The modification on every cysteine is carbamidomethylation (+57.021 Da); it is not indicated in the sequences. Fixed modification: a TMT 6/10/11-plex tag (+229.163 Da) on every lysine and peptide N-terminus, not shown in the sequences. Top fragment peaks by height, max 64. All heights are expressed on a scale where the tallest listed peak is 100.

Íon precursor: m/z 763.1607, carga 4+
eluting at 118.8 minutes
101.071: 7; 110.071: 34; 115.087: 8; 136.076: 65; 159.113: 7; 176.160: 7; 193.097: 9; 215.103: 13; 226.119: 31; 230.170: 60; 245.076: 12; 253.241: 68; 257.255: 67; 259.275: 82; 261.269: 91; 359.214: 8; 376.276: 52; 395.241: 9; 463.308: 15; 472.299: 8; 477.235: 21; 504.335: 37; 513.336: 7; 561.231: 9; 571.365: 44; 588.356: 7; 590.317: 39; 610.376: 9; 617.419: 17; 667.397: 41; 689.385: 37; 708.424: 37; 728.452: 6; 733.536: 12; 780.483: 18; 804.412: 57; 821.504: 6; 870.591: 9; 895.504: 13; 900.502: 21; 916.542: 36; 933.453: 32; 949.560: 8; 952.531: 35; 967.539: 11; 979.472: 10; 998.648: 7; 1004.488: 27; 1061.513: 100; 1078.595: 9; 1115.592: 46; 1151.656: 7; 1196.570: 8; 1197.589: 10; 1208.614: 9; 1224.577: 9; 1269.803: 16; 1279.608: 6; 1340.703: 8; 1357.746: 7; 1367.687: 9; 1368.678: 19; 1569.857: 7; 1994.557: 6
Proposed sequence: SCLVDEAGYVDVDQGTLQHKK - 0.99
Modifications: only the fixed ones
Chemical formula: C124[13C]12H220N31[15N]3O42S
Calculated monoisotopic mass: 3048.6159 Da
Precursor mass error: -0.7 ppm
Matched intensity: 38%
Bonds covered: 13 of 20
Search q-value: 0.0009
From protein: Sulfide:quinone oxidoreductase, mitochondrial (MGAL_10B058865, A0A8B6HA03)
Observed mass: 3048.614 Da
Order not shown by the fragments: S1-C2, V10-Q14, G15-L17
Fragment assignments:
y1	376.276
y2	733.536
y3	870.591
y4	998.648
y7	1269.803
b2	477.235
b3	590.317
b4	689.385
b5	804.412
b6	933.453
b7	1004.488
b8	1061.513
b9	1224.577
imm. Q	101.071
imm. H	110.071
imm. Y	136.076
whole tag	230.170

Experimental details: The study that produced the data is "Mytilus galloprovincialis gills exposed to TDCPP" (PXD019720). This one is from Mytilus galloprovincialis. Sample conditions: run type: fraction series; material: gills; mixed conditions: control, solvent control (acetone) and TDCPP 10 µg/L at 7 and 28 days; extract: high pH reversed-phase peptide fraction; fraction: fraction 4. The digesting enzyme was trypsin. Acquisition instrument: LTQ Orbitrap Elite.